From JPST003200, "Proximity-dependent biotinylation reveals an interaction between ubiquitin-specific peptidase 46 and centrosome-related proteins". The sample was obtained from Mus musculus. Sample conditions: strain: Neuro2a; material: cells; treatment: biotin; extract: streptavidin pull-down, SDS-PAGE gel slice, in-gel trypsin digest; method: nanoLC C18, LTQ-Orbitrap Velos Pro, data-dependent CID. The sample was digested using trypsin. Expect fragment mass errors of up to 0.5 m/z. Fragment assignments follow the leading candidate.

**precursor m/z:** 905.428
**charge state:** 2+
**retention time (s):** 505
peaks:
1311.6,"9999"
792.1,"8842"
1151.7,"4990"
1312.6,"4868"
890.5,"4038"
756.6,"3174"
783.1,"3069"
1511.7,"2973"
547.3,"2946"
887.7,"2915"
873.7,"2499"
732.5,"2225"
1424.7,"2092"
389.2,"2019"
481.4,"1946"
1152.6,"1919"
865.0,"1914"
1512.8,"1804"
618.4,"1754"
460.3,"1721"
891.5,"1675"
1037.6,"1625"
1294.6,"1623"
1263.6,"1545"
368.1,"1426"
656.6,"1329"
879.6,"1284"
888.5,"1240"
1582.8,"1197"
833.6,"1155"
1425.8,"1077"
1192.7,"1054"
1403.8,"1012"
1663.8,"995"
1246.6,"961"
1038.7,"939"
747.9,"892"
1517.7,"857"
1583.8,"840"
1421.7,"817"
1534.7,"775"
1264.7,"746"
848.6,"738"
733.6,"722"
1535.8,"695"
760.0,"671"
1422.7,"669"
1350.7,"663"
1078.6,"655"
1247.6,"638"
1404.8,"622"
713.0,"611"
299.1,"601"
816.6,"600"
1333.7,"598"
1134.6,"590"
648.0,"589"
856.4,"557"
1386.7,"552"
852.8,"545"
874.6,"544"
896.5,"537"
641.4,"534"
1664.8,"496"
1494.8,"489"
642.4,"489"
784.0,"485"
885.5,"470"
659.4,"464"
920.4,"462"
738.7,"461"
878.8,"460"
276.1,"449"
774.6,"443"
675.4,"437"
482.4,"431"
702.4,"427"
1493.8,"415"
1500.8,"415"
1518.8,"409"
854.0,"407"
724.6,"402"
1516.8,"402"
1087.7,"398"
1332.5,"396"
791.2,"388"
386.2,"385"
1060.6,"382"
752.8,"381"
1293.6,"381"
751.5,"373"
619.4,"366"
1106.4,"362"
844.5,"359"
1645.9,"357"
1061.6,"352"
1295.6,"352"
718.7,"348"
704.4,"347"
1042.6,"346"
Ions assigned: 1311.6: y12, 792.1: y15²⁺, 1151.7: y11, 1312.6: y12 iso1, 890.5: y9, 756.6: y14²⁺, 783.1: y15-H2O²⁺, 1511.7: y14, 547.3: y5, 732.5: y7, 1424.7: y13, 389.2: y3, 481.4: b5-H2O, 1152.6: y11 iso1, 1512.8: y14 iso1, 618.4: y6, 460.3: y4, 891.5: y9 iso1, 1037.6: y10, 1294.6: y12-NH3, 1263.6: b12, 656.6: y12²⁺, 1582.8: y15, 833.6: y8, 1425.8: y13 iso1, 1192.7: b11, 1403.8: b14-H2O, 1663.8: b16, 1246.6: b12-NH3, 1038.7: y10 iso1, 1517.7: b15-NH3, 1583.8: y15 iso1, 1421.7: b14, 1534.7: b15, 1264.7: b12 iso1, 848.6: y16²⁺, 733.6: y7 iso1, 1535.8: b15 iso1, 1422.7: b14 iso1, 1350.7: b13, 1078.6: b10, 1247.6: b12-NH3 iso1, 713.0: y13²⁺, 299.1: b3, 1333.7: b13-NH3, 1134.6: y11-NH3, 896.5: precursor-H2O²⁺, 641.4: b6-H2O, 1664.8: b16 iso1, 1494.8: y14-NH3, 659.4: b6, 920.4: b8, 276.1: y2, 1493.8: y14-H2O, 1518.8: b15-NH3 iso1, 1516.8: b15-H2O, 1332.5: b13-H2O, 386.2: b4, 1060.6: b10-H2O, 1293.6: y12-H2O, 619.4: y6 iso1, 1645.9: b16-H2O, 1295.6: y12-NH3 iso1
Best match: NIASIC(+57.02)NM(+15.99)GTNASALEK
How sure: high, 99%
Modified residues: carbamidomethylation on C6 and oxidation on M8 | Elemental formula: C72H124N22O28S2 | Bond coverage: 16 of 16 | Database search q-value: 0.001 | Protein: Ubiquitin carboxyl-terminal hydrolase 46 (Usp46, P62069)